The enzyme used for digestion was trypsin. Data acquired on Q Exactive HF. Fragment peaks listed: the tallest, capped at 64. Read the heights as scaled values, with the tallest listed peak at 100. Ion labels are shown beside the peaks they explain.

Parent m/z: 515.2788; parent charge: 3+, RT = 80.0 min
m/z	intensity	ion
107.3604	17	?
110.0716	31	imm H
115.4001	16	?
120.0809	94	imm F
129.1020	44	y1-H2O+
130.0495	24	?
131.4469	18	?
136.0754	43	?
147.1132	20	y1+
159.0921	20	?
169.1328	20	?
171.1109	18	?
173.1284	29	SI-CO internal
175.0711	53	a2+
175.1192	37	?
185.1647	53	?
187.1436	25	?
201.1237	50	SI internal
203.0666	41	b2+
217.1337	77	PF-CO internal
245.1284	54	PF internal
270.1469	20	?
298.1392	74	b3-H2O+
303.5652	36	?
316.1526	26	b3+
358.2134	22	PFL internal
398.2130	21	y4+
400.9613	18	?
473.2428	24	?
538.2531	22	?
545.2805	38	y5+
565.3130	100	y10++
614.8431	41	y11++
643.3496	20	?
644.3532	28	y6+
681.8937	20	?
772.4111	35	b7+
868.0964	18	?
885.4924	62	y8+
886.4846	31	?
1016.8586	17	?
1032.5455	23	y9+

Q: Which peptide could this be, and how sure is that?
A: DSIVPFLQVFGHGK (prob. 99%)

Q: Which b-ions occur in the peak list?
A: b2, b3 and b7.

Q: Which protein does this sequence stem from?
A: Solute carrier family 12 member 7 (SLC12A7, A0AAA9SNA1), residues 606 to 619.